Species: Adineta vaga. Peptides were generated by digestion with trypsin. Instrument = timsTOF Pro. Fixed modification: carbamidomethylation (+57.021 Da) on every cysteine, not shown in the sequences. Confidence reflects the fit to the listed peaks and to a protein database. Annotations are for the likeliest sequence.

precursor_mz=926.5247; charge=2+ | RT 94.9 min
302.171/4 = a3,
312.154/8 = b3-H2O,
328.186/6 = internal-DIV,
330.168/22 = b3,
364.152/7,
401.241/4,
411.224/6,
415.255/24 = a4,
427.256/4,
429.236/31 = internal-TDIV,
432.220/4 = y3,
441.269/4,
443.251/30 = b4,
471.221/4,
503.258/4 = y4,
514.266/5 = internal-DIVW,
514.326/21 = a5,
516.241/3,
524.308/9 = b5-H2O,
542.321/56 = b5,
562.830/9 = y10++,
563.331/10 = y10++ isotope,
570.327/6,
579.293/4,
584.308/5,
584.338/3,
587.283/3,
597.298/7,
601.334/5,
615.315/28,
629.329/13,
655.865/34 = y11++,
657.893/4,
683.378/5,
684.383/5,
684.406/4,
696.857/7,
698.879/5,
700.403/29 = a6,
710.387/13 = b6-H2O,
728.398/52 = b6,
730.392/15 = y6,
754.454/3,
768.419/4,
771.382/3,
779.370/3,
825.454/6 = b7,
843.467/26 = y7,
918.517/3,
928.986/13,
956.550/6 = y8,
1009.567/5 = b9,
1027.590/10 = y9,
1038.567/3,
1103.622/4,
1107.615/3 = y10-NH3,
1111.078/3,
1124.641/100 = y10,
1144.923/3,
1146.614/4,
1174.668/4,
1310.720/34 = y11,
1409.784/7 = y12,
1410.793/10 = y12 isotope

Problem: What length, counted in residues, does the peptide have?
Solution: 16 residues in total.

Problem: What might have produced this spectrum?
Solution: LTDIVWPAILNLAQER
Est. probability: 99%
Other possibilities: -

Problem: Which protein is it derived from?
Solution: Bifunctional coenzyme A synthase (IZO911_LOCUS19261, A0A818PNA9, Adineta steineri), residues 422 to 437 (other genes whose proteins hold it: 2).

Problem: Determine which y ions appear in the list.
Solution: y3, y4, y6, y7, y8, y9, y10, y11 and y12.

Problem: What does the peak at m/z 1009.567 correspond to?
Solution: The ion observed at m/z 1009.567 is b9. It represents the first 9 residues (LTDIVWPAI), charge 1+.